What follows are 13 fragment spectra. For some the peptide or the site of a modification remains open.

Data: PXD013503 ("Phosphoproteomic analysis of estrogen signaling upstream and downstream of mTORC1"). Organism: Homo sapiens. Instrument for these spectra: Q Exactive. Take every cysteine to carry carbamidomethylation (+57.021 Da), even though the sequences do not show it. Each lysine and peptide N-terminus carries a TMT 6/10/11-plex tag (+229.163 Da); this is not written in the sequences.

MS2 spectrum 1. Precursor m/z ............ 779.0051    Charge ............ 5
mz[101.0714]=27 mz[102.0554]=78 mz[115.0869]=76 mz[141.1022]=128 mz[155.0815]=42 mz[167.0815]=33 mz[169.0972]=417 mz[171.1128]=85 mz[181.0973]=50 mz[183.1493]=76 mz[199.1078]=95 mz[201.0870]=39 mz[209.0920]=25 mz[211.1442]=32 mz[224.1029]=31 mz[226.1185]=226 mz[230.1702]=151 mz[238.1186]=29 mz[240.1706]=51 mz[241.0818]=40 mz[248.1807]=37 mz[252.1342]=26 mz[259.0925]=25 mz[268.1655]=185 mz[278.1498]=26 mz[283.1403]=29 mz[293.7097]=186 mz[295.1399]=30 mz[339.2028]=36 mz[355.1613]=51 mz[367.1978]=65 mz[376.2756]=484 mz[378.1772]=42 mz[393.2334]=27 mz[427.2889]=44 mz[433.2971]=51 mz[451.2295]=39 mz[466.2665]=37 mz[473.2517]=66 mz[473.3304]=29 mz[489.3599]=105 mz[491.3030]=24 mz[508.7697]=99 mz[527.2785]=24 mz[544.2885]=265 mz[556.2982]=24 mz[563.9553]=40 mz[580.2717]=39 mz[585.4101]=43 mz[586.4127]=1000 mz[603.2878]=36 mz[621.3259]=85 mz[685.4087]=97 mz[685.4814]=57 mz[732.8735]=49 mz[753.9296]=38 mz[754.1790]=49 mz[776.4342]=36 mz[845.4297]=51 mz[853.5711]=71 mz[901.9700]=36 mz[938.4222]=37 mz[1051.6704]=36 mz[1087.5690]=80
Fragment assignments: no ion series assigned
Candidate: no reliable match

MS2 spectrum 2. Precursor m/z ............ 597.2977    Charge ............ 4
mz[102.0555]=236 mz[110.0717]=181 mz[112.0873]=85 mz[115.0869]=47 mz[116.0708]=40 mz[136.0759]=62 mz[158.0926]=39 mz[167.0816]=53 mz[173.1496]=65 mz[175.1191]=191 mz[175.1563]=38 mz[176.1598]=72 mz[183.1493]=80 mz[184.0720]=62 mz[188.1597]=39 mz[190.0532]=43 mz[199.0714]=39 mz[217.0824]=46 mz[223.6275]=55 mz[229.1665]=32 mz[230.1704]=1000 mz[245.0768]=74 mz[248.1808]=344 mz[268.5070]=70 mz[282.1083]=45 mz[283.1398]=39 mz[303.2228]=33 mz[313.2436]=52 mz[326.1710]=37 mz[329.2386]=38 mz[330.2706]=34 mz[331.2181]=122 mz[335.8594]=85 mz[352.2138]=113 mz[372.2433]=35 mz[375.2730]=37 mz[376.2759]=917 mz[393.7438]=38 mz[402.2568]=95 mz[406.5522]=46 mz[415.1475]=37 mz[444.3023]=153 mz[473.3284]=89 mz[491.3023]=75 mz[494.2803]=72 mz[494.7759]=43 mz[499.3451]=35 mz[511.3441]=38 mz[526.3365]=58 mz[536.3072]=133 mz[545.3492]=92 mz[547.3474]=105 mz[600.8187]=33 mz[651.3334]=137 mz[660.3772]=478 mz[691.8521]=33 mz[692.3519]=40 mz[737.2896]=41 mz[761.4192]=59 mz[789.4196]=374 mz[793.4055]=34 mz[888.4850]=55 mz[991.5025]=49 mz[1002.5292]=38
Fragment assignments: y1 376.2759, y2 491.3023, y4 2+ 402.2568, y4 3+ 268.5070, b1 331.2181, b2 444.3023, b3 545.3492, b4 660.3772, b5 789.4196, b6 888.4850, b7 1002.5292, y4-NH3 2+ 393.7438, y6-H3PO4 2+ 494.2803, a1 303.2228, a5 761.4192, imm E 102.0555, imm R-NH3 112.0873, intact tag 230.1704, y6-H3PO4 2+ 13C 494.7759
Candidate: TLTDEVNSPDS(+79.97)DRRDK
ID confidence: 0.80
Lower-ranked matches: TLTDEVNS(+79.97)PDSDRRDK - 0.20
Positional isomers that this scan does not fully resolve.

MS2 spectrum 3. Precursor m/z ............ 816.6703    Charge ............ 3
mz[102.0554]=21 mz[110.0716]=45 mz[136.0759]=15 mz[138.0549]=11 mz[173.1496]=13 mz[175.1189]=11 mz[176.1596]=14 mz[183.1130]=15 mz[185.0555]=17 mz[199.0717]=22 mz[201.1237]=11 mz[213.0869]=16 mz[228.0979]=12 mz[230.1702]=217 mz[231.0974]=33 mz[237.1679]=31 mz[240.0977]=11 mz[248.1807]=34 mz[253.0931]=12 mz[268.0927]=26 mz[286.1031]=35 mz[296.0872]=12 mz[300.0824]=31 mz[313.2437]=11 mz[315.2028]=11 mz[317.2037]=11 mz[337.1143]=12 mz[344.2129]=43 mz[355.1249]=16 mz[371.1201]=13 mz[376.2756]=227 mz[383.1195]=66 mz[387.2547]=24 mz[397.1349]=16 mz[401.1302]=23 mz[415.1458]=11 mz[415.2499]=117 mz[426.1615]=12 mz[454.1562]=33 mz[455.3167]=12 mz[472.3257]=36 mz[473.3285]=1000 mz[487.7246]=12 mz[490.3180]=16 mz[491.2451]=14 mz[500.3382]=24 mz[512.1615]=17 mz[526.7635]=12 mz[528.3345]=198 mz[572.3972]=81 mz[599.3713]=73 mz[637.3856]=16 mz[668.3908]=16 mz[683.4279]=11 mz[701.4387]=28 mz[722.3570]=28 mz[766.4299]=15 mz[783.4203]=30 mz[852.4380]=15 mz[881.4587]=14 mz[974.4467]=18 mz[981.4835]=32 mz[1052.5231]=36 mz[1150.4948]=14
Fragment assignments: no ion series assigned
Candidate: unassigned

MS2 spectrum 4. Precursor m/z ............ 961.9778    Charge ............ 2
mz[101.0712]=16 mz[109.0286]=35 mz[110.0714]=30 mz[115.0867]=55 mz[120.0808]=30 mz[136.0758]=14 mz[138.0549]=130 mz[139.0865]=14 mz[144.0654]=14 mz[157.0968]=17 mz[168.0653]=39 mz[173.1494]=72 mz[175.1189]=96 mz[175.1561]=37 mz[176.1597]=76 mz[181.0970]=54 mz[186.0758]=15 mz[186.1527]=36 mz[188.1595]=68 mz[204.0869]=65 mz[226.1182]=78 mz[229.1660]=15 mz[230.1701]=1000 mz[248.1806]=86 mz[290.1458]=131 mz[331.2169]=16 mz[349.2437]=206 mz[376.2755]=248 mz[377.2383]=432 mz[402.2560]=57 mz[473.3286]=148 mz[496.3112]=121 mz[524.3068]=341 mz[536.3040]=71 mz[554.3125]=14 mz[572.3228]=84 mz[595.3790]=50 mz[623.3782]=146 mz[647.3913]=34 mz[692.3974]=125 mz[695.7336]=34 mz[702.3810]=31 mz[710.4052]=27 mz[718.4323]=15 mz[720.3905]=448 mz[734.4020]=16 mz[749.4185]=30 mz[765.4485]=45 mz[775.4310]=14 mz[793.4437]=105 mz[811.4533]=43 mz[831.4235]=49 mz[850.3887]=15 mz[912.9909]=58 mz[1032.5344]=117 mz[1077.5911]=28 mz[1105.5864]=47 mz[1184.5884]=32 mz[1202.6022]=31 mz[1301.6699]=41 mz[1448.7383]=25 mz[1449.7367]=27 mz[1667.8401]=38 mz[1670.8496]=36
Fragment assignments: y1 376.2755, y2 536.3040, y4 720.3905, y7 1032.5344, b1 377.2383, b2 524.3068, b3 623.3782, b4 710.4052, y4-H2O 702.3810, y5-NH3 831.4235, y10-H3PO4 1301.6699, y11-H3PO4 1448.7383, b4-H2O 692.3974, b5-H3PO4 793.4437, b8-H3PO4 1105.5864, a1 349.2437, a2 496.3112, a3 595.3790, precursor-H3PO4 2+ 912.9909, int(QP) 226.1182, imm Q 101.0712, imm F 120.0808, intact tag 230.1701, y11-H3PO4 13C 1449.7367
Candidate: FFVST(+79.97)PSQPSCK
ID confidence: 0.85
Lower-ranked matches: FFVS(+79.97)TPSQPSCK - 0.05; FFVSTPS(+79.97)QPSCK - 0.05
Positional isomers that this scan does not fully resolve.

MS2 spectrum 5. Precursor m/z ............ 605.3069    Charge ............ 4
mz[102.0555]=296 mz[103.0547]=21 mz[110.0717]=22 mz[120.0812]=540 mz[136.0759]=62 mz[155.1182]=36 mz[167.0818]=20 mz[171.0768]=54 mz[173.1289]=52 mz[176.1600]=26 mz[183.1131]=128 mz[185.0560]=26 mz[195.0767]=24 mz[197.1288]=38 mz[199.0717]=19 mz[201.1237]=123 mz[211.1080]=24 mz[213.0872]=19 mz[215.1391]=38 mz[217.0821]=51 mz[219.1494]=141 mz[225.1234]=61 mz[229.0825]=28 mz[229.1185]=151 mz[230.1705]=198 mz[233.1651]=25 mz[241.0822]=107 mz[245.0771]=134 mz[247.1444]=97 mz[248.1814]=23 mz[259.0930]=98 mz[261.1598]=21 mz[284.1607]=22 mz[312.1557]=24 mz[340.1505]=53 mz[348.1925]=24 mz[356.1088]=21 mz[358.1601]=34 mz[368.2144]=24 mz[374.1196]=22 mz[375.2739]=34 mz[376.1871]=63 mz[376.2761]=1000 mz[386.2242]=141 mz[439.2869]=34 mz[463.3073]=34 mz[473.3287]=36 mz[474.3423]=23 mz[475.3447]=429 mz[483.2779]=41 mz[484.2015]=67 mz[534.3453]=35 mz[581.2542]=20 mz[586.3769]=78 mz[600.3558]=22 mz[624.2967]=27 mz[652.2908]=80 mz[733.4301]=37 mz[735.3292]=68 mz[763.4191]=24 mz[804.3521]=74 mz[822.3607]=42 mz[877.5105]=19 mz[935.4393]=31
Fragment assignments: no ion series assigned
Candidate: unidentified

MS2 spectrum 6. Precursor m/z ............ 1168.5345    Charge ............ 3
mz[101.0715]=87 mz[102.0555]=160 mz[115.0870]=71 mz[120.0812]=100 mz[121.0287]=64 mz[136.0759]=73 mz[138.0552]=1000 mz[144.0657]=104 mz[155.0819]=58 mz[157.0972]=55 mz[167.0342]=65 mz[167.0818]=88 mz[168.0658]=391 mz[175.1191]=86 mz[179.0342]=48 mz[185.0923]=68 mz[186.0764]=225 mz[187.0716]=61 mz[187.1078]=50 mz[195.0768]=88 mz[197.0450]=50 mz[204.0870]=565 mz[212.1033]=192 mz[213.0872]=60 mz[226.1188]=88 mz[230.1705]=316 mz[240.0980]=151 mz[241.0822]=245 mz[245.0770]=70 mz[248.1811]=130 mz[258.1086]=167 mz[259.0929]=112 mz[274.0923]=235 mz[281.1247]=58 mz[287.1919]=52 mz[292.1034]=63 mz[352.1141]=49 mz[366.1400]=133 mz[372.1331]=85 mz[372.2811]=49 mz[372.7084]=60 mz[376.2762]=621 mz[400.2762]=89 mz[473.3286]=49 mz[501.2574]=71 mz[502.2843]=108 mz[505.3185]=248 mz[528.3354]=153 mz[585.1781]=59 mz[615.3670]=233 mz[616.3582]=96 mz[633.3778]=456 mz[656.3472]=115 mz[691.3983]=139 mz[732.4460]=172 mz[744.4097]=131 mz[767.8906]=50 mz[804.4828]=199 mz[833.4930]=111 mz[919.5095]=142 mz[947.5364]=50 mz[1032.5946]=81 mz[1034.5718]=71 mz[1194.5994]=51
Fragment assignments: no ion series assigned
Candidate: none found

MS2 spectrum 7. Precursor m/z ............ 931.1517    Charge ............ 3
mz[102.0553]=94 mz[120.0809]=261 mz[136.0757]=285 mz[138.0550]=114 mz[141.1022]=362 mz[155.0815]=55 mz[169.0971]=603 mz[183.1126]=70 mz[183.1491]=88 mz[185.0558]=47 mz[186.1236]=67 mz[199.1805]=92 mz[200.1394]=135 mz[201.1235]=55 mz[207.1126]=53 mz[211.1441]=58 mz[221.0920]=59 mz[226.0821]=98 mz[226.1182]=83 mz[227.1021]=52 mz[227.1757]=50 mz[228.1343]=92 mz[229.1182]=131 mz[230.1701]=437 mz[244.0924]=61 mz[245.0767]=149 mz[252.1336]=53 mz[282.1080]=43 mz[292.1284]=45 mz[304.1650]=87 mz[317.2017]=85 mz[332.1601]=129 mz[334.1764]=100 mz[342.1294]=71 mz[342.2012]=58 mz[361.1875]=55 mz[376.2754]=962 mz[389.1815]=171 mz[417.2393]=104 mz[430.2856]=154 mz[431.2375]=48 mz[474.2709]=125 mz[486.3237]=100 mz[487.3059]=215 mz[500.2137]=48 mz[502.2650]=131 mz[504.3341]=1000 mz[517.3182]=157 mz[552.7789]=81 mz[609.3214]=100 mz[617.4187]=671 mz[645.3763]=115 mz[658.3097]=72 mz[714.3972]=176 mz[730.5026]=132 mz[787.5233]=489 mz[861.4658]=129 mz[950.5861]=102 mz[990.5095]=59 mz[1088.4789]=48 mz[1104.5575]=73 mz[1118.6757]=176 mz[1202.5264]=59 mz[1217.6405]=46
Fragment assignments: y1 376.2754, y2 504.3341, y3 617.4187, y4 730.5026, y5 787.5233, y6 950.5861, y8 1118.6757, b1 317.2017, b2 430.2856, b3 517.3182, b4 645.3763, b7 1088.4789, b8 1202.5264, y2-H2O 486.3237, y2-NH3 487.3059, b5-H3PO4 714.3972, b6-H3PO4 861.4658, b7-H3PO4 990.5095, b8-H3PO4 1104.5575, b9-H3PO4 1217.6405, int(PA-CO) 141.1022, int(PA) 169.0971, int(LS-H2O) 183.1126, int(LL-CO) 199.1805, int(NL-CO) 200.1394, int(LS) 201.1235, int(YG) 221.0920, int(EN-H2O) 226.0821, int(EP) 227.1021, int(LL) 227.1757, int(NL) 228.1343, int(LD) 229.1182, int(EN) 244.0924, int(DE) 245.0767, int(AYG) 292.1284, int(PAY) 332.1601, int(YGL) 334.1764, int(DEP) 342.1294, int(LLD) 342.2012, int(PAYG) 389.1815, int(PAYGL) 502.2650, imm E 102.0553, imm F 120.0809, imm Y 136.0757, intact tag 230.1701
Candidate: SLSQS(+79.97)FENLLDEPAYGLIQK isolated at M+1
ID confidence: 0.99

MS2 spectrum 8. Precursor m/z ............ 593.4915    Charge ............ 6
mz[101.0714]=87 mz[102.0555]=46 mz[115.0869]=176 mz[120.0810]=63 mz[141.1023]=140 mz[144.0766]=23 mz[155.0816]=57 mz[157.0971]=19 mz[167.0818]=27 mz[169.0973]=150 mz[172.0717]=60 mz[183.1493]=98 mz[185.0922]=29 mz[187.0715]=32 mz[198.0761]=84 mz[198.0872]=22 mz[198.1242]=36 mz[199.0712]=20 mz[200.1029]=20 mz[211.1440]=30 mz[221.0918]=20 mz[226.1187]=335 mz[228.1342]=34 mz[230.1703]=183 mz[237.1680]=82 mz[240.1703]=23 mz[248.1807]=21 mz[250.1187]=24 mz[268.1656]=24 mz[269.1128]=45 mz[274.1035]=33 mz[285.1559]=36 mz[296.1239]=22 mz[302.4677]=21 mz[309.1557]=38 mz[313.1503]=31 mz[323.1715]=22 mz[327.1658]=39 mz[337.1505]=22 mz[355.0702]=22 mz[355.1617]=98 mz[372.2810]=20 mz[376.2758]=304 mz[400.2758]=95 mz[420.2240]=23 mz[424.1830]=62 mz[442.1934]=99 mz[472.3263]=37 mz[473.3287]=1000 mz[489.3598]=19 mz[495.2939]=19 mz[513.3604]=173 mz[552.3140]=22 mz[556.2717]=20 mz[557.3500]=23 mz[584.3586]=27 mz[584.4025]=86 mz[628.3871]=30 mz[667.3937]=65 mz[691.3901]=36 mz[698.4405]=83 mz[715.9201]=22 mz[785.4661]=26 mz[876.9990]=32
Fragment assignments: no ion series assigned
Candidate: no peptide assigned

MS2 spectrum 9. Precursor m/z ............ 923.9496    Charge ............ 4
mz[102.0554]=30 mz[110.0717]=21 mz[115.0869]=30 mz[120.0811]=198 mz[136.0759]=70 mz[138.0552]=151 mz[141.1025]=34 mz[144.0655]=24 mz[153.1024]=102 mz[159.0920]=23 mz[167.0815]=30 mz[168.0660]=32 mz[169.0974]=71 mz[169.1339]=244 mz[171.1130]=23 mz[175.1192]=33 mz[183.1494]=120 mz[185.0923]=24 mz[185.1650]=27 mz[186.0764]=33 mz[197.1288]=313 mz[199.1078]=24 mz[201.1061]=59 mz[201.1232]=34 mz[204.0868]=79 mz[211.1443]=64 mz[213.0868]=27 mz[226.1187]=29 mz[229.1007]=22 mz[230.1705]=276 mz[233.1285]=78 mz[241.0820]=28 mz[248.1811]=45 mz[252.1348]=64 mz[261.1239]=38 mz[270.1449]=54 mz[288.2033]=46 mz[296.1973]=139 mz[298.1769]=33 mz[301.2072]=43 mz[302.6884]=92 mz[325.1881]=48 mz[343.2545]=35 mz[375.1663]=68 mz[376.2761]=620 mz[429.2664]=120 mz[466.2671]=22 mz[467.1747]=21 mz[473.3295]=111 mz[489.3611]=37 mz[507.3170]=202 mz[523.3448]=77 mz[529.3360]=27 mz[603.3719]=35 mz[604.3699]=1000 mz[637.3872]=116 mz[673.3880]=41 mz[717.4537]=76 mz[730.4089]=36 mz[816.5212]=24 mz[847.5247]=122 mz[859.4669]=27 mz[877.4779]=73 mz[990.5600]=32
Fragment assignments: no ion series assigned
Candidate: unassigned

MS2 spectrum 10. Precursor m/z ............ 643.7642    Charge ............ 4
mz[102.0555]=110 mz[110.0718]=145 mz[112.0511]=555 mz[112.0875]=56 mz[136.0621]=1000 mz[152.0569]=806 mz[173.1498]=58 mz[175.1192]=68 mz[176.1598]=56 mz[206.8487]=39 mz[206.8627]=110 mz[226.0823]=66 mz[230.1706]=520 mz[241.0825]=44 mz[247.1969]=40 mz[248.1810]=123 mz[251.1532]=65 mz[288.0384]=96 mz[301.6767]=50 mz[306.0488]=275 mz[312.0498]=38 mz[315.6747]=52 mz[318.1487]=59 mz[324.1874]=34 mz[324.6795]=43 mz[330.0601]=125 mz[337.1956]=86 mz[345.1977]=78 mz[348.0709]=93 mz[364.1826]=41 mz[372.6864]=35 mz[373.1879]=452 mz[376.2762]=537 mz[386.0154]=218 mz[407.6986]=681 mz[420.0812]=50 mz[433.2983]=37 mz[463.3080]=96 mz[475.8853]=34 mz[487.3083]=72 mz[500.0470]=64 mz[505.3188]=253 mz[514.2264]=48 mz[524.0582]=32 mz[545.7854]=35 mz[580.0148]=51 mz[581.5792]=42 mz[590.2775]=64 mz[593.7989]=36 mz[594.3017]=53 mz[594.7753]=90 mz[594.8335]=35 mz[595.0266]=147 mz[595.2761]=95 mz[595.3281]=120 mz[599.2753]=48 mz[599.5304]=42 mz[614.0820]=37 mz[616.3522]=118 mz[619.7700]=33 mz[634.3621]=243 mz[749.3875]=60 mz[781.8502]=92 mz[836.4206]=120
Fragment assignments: y1 376.2762, y2 505.3188, y3 634.3621, y4 749.3875, y5 836.4206, b1 345.1977, b2 2+ 251.1532, b3 2+ 315.6747, b4 2+ 373.1879, y2-H2O 487.3083, y3-H2O 616.3522, y11-H3PO4 2+ 781.8502, b4-H2O 2+ 364.1826, b5-H3PO4 2+ 407.6986, imm E 102.0555, imm R-NH3 112.0875, intact tag 230.1706
Candidate: DREDS(+79.97)PERCS(+79.97)DSDEEK
ID confidence: 0.90
Lower-ranked matches: DREDS(+79.97)PERCSDS(+79.97)DEEK - 0.10
Positional isomers that this scan does not fully resolve.

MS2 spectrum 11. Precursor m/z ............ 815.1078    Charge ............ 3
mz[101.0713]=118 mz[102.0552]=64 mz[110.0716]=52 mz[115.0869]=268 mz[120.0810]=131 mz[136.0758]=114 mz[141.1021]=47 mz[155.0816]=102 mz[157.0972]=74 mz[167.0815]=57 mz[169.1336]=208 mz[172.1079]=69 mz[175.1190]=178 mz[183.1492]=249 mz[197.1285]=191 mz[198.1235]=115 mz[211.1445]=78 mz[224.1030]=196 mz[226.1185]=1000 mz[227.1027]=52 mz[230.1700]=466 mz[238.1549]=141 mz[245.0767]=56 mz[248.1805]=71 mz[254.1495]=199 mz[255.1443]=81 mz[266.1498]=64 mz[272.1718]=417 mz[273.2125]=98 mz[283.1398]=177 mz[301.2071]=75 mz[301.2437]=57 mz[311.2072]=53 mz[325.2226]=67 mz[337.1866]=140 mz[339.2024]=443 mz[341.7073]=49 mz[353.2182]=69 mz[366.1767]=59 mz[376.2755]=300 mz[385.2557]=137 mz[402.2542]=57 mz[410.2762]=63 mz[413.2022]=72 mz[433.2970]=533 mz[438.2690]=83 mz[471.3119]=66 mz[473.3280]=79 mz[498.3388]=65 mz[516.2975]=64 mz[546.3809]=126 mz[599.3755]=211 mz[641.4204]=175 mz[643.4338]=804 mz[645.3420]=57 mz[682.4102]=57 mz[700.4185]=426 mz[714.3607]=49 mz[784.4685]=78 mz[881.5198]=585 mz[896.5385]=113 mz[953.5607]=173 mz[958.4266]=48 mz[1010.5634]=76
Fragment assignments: y1 175.1190, y2 272.1718, y3 385.2557, y4 498.3388, y7 784.4685, y8 881.5198, y9 1010.5634, b3 471.3119, b4 599.3755, b5 700.4185, b7 896.5385, b8 953.5607, y2-NH3 255.1443, b5-H2O 682.4102, int(PVG) 254.1495, int(PGQ) 283.1398, int(PVGV) 353.2182, imm Q 101.0713, imm E 102.0552, intact tag 230.1700
Candidate: LGAQTPVGVS(+79.97)TLEPGQTLLPR
ID confidence: 0.70
Lower-ranked matches: LGAQTPVGVST(+79.97)LEPGQTLLPR - 0.30
Positional isomers that this scan does not fully resolve.

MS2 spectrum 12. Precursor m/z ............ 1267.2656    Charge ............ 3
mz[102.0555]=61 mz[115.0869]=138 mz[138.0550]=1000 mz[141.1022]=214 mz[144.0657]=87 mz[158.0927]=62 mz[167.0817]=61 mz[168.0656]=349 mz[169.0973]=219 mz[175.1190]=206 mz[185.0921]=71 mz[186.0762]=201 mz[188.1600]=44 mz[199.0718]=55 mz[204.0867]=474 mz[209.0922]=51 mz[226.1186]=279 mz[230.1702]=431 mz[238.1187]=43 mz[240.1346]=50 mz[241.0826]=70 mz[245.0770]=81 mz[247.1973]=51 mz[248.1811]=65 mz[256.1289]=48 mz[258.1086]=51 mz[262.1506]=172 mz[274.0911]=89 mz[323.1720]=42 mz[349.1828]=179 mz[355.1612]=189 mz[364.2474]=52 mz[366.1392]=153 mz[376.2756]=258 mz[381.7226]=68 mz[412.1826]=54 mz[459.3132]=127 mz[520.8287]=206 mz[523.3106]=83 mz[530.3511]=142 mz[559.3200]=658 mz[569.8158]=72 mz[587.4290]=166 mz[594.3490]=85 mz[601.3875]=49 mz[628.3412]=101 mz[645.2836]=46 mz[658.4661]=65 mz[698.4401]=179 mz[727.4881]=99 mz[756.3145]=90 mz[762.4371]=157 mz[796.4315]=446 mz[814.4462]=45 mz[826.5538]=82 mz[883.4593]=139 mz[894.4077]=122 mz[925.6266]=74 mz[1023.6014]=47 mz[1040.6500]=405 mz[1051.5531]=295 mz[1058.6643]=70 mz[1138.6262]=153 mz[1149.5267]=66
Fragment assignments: no ion series assigned
Candidate: no peptide assigned

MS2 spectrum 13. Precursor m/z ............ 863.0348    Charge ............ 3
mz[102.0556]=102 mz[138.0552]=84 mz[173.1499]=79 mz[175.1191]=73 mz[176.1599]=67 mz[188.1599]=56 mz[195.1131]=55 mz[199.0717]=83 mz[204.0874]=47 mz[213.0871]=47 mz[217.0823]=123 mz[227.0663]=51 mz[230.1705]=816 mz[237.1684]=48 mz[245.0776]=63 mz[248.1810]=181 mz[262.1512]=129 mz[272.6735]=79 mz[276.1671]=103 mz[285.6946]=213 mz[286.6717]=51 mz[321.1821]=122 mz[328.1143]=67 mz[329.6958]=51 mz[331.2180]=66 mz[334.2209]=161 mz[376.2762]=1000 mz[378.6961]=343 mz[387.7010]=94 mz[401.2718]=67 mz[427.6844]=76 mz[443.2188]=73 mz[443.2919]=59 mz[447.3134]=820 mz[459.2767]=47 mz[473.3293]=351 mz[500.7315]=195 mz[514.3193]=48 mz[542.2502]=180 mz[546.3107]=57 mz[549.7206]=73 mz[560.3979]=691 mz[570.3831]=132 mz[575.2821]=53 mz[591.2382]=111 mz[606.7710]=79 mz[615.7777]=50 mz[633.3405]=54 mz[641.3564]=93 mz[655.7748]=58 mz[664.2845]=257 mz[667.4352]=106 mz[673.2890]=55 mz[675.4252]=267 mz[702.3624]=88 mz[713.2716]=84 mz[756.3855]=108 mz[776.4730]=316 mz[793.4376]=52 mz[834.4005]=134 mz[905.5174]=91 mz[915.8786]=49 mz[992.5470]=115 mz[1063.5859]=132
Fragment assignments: no ion series assigned
Candidate: unidentified